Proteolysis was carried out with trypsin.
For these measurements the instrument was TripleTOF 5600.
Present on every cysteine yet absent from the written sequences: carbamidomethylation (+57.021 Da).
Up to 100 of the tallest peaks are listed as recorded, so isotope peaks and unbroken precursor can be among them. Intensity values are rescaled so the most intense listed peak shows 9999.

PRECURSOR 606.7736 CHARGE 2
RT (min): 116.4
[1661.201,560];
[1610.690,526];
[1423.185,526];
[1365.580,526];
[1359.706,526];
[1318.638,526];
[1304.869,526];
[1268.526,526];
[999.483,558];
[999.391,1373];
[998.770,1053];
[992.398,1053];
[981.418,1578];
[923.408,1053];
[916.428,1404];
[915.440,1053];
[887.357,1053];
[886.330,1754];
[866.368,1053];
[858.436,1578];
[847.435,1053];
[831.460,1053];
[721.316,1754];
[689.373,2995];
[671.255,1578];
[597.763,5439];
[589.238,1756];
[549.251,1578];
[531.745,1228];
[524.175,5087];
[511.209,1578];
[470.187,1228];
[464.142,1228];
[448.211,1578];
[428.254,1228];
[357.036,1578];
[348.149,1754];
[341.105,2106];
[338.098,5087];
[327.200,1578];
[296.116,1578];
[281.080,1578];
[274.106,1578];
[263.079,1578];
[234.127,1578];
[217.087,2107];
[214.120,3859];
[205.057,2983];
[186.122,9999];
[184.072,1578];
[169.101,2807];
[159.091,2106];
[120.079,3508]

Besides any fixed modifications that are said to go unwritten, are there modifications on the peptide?
Yes. On the peptide: oxidation on M9.

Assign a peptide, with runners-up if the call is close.
  NVLTNFWGM(+15.99)D: 99%

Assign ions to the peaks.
{"186.122": "a2", "597.763": "precursor-H2O²⁺", "338.098": "y3", "524.175": "y4", "214.120": "b2", "120.079": "imm(F)", "689.373": "b6", "159.091": "imm(W)", "886.330": "y7", "281.080": "y2", "327.200": "b3", "671.255": "y5", "981.418": "y8-H2O", "428.254": "b4", "915.440": "b8-NH3"}

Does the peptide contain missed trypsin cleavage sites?
Count: 0.

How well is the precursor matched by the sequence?
That is an error of +3.7 ppm, since the calculated m/z is 606.7713.